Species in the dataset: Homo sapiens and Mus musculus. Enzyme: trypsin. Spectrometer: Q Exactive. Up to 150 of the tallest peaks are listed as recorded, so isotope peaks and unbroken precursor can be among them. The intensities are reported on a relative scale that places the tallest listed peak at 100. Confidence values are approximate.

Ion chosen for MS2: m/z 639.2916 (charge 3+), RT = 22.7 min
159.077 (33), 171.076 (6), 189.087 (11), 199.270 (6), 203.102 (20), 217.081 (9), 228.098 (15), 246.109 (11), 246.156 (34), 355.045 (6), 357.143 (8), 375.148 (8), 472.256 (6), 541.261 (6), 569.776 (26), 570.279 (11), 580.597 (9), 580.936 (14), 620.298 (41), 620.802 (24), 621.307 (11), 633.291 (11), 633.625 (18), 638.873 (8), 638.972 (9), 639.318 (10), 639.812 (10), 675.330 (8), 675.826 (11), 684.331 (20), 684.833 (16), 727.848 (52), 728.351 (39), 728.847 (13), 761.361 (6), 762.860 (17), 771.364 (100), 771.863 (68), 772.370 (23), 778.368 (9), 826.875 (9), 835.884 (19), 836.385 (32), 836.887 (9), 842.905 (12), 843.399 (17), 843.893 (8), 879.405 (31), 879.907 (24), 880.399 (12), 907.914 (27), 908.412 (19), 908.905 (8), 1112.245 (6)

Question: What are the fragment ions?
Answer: 246.156 y2 | 541.261 y10++ | 569.776 y11++ | 620.298 y12++ | 684.331 y13++ | 727.848 y14++ | 771.364 y15++ | 835.884 y16++ | 879.405 y17++ | 907.914 y18++ | 159.077 b2 | 246.109 b3 | 375.148 b4 | 675.330 y13-H2O++ | 826.875 y16-H2O++ | 228.098 b3-H2O | 357.143 b4-H2O | 633.291 prec-H2O+++ | 171.076 int TS-H2O | 189.087 int TS | 203.102 int TT | 217.081 int SE | 570.279 y11++ isotope | 620.802 y12++ isotope | 621.307 y12++ 2nd isotope | 633.625 prec-H2O+++ isotope | 675.826 y13-H2O++ isotope | 684.833 y13++ isotope | 728.351 y14++ isotope | 728.847 y14++ 2nd isotope | 771.863 y15++ isotope | 772.370 y15++ 2nd isotope | 836.385 y16++ isotope | 836.887 y16++ 2nd isotope | 879.907 y17++ isotope | 908.412 y18++ isotope | 908.905 y18++ 2nd isotope

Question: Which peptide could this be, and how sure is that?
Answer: TGSESSQTGTSTTSSRN[+0.9840]AR
Certainty: 98%

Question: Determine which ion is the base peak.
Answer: Peak m/z 771.364 -> y15++: the last 15 residues (SSQTGTSTTSSRNAR), charge 2+.